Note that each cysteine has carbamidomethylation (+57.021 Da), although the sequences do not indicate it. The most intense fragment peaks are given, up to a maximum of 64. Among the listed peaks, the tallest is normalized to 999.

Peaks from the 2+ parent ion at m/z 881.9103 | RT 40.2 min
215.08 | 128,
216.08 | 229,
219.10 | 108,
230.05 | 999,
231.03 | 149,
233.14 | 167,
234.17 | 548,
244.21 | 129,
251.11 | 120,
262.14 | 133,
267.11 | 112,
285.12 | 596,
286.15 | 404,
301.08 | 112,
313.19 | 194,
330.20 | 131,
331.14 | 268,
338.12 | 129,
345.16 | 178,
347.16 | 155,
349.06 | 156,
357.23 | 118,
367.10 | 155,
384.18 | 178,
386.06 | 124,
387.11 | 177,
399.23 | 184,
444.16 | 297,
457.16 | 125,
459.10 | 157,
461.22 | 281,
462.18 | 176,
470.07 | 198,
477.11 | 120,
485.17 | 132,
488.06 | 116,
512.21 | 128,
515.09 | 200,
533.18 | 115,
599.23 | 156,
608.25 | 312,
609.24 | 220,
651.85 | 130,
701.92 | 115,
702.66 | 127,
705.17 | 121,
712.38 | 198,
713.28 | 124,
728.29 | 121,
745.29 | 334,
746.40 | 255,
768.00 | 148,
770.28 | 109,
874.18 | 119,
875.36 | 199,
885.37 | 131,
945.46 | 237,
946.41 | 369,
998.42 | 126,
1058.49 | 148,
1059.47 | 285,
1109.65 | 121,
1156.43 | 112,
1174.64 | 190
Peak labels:
216.08 → y2-H2O
230.05 → b3
234.17 → y2
330.20 → y3-NH3
347.16 → y3
444.16 → b5-H2O or y4-NH3
461.22 → y4
462.18 → b5
515.09 → b6-H2O
533.18 → b6
608.25 → y5
701.92 → y13 2+
705.17 → b8
728.29 → y6-NH3
745.29 → y6
945.46 → y8
1058.49 → y9
Proposed peptides:
1) GGDMTAGDIAEHFNISK, 99%
Mass error: +3.9 ppm
Share of listed intensity explained: 36%
Bonds covered: 11 of 16
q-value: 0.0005
From protein: Transcriptional repressor SdpR (sdpR, O32242)
Location: 22-38
Organism: Bacillus subtilis
Order not fixed by the main ion series: G1-D3, G7-D8, A10-E11, S16-K17

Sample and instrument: Source organism: Bacillus subtilis subsp. subtilis NCIB 3610 = ATCC 6051 = DSM 10. Recorded for this sample: strain: NCIB 3610; material: pellicle biofilm cells; time: 32 h. Digestion was done with trypsin. Spectra were acquired by HCD fragmentation. Fragments were measured at unit resolution, so match them within 0.5 m/z.